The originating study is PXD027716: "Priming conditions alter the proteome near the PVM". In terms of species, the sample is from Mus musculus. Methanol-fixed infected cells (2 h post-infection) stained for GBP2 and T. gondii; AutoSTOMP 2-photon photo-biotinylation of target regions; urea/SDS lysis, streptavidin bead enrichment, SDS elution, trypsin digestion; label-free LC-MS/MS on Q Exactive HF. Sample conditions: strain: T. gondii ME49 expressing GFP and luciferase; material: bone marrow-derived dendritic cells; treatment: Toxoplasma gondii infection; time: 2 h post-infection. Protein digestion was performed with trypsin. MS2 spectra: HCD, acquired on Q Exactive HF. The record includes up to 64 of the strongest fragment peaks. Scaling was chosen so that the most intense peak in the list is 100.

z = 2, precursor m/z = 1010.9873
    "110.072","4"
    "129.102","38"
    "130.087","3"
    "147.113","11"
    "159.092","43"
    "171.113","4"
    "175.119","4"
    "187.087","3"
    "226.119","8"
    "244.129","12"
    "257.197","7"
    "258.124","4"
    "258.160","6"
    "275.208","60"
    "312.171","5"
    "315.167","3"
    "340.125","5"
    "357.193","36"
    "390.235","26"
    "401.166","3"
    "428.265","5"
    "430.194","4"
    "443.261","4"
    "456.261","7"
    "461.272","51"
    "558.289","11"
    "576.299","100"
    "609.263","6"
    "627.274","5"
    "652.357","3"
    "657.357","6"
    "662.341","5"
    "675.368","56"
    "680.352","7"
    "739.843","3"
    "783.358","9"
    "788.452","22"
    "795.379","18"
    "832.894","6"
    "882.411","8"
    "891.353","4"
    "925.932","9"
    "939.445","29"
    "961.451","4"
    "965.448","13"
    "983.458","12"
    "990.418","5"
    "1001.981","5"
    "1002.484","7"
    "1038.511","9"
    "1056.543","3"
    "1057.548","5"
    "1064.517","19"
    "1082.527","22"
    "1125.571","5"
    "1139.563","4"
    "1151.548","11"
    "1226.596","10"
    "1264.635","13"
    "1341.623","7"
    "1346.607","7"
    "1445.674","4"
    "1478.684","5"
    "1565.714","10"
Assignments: [(576.299, "y(5)"), (275.208, "y(2)"), (675.368, "y(6)"), (461.272, "y(4)"), (159.092, "imm(W)"), (129.102, "y(1)-H2O"), (357.193, "b(3)"), (939.445, "y(8)"), (390.235, "y(3)"), (1082.527, "b(10)"), (788.452, "y(7)"), (1064.517, "b(10)-H2O"), (795.379, "b(7)"), (965.448, "b(9)-H2O"), (244.129, "internal DK"), (983.458, "b(9)"), (147.113, "y(1)"), (558.289, "y(5)-H2O"), (1565.714, "y(14)"), (1226.596, "y(11)"), (925.932, "y(16) 2+"), (783.358, "y(14) 2+"), (1038.511, "y(9)"), (882.411, "b(8)"), (1346.607, "b(12)"), (456.261, "b(4)"), (1002.484, "prec-H2O 2+ iso1"), (680.352, "b(6)"), (257.197, "y(2)-H2O"), (1341.623, "y(12)"), (657.357, "y(6)-H2O"), (832.894, "y(15) 2+"), (1478.684, "y(13)"), (1001.981, "prec-H2O 2+"), (428.265, "a(4)"), (662.341, "b(6)-H2O"), (340.125, "internal SHD"), (110.072, "imm(H)"), (430.194, "internal DADK"), (171.113, "b(2)"), (961.451, "y(17) 2+"), (258.124, "internal AW"), (443.261, "y(4)-H2O"), (1445.674, "b(13)"), (1139.563, "y(10)"), (652.357, "a(6)"), (401.166, "internal VDAD"), (130.087, "y(1)-NH3"), (315.167, "internal ADK"), (739.843, "y(13) 2+")]
Proposed peptide: VAWVSHDSTVC(+47.98)LVDADKK (90%)
PTMs: trioxidation on C11 | Elemental formula: C86H137N23O31S | Calculated monoisotopic mass: 2019.9572 Da | Measured neutral mass: 2019.960 Da